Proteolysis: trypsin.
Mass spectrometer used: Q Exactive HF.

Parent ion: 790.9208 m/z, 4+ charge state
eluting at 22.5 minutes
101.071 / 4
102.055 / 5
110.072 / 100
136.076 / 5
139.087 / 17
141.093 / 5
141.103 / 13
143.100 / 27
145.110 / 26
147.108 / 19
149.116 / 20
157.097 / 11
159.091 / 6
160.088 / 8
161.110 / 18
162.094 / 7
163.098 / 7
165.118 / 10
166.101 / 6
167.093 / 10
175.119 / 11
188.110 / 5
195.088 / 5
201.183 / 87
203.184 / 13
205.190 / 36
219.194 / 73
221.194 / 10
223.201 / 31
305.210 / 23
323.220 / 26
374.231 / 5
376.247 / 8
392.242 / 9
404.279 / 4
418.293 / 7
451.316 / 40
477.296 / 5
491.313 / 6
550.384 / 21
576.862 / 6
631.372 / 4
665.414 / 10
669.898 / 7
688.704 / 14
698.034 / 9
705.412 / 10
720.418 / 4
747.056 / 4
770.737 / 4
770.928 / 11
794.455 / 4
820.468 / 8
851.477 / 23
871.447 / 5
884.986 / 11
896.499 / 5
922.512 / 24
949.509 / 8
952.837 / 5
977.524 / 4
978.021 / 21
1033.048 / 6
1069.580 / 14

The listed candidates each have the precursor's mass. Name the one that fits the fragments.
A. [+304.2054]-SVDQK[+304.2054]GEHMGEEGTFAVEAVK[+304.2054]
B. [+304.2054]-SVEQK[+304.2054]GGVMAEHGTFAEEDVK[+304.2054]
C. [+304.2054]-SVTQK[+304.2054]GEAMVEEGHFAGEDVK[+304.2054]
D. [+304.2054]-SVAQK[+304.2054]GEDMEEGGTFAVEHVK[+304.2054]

[+304.2054]-SVTQK[+304.2054]GEAMVEEGHFAGEDVK[+304.2054], choice C. Matches (b and y ions) = 4 for A, 6 for B, 21 for C and 4 for D.

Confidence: 99%
Fragment matches:
immonium Q: 101.071
immonium E: 102.055
immonium H: 110.072
tag ion: 305.210
b1: 392.242
y1: 451.316
b2: 491.313
y2: 550.384
b5++: 576.862
y3: 665.414
b7++: 669.898
b14+++: 698.034
b8++: 705.412
b4: 720.418
b15+++: 747.056
b16+++: 770.737
b9++: 770.928
y4: 794.455
b10++: 820.468
y5: 851.477
b11++: 884.986
y6: 922.512
b12++: 949.509
b13++: 978.021
y7: 1069.580